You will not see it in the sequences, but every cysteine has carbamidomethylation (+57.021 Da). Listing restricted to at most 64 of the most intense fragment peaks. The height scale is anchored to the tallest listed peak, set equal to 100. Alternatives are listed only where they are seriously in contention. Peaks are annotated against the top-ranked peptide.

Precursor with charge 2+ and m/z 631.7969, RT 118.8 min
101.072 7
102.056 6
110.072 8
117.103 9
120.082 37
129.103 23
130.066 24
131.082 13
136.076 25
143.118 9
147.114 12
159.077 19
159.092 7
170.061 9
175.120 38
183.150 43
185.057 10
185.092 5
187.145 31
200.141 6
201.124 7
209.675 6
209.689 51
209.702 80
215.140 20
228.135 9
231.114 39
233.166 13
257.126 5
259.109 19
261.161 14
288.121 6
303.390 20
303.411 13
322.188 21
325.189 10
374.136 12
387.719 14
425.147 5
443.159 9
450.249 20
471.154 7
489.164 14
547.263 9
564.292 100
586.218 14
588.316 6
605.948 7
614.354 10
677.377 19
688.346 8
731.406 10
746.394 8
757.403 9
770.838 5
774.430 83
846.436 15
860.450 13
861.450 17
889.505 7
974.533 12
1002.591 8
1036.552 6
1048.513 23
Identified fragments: 101.072 is immonium Q | 120.082 is immonium F | 175.120 is y1 | 231.114 is a2 | 259.109 is b2 | 322.188 is y2 | 325.189 is int PIN | 374.136 is b3 | 387.719 is y6++ | 450.249 is y3 | 471.154 is b4-H2O | 489.164 is b4 | 547.263 is y4-NH3 | 564.292 is y4 | 586.218 is b5 | 677.377 is y5 | 757.403 is y6-NH3 | 774.430 is y6
Candidate: [Gln->pyro-Glu]-QFDDPINQFR
Match probability: 0.99
Elemental formula: C57H79N15O18; Theoretical neutral mass: 1261.5728 Da; Error: +5.1 ppm; Explained intensity: 41%; Bonds covered: 8 of 9; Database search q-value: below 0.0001; Protein: Mitochondrial import inner membrane translocase subunit TIM50-C (ttm50, Q9W4V8); Location: 384-393; Organism: Drosophila melanogaster; Residues the ladder does not order: Q1-F2

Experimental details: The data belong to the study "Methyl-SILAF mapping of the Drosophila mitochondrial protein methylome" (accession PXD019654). The sample is from Drosophila melanogaster. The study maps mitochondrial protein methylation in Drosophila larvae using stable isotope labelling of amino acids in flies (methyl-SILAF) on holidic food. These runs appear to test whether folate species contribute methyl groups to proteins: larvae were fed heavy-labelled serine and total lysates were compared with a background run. Protease: trypsin. The fragments were produced by HCD.